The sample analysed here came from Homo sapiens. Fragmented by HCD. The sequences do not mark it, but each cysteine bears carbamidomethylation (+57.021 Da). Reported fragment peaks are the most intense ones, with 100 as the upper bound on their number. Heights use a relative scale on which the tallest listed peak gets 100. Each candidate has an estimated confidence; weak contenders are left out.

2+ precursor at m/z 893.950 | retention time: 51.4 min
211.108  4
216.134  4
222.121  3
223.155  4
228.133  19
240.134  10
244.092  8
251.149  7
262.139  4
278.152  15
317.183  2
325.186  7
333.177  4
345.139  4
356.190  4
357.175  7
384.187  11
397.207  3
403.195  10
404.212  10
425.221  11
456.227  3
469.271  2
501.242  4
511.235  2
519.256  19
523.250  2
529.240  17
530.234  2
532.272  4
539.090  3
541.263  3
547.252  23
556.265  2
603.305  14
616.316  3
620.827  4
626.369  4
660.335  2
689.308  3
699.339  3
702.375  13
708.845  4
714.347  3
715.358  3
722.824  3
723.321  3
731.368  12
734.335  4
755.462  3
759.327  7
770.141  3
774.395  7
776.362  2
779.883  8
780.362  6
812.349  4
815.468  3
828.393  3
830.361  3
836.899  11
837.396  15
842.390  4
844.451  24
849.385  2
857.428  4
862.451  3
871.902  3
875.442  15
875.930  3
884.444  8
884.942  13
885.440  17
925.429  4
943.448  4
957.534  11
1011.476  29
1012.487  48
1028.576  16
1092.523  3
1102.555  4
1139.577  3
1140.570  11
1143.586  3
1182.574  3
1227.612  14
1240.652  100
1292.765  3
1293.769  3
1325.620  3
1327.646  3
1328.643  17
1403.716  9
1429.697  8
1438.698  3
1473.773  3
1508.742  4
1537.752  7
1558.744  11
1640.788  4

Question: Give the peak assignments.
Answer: 262.139 [y2], 333.177 [y3], 404.212 [y4], 532.272 [y5], 603.305 [y6], 731.368 [y7], 844.451 [y8], 957.534 [y9], 1028.576 [y10], 1143.586 [y11], 1240.652 [y12], 620.827 [y12^2], 1403.716 [y13], 774.395 [y15^2], 240.134 [b2], 384.187 [b4], 547.252 [b5], 759.327 [b7], 830.361 [b8], 943.448 [b9], 1640.788 [b16], 714.347 [y7-NH3], 222.121 [b2-H2O], 529.240 [b5-H2O], 812.349 [b8-H2O], 925.429 [b9-H2O], 1508.742 [b15-NH3], 356.190 [a4], 519.256 [a5], 884.942 [precursor-H2O^2], 885.440 [precursor-NH3^2], 397.207 [internal PDAI]

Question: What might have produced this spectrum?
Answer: [-17.0265]-QKGSYPDAILQAQAADK
Confidence in the match: firm
Other possibilities: -

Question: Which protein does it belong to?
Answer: Plasminogen activator inhibitor 2 (SERPINB2, P05120), residues 86 to 102.

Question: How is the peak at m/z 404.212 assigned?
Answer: What appears at m/z 404.212 is y4, namely the last 4 residues (AADK), charge 1+.

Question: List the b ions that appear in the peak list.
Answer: b2, b4, b5, b7, b8, b9 and b16.

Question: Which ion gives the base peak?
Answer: m/z 1240.652: y12, the last 12 residues (PDAILQAQAADK), charge 1+.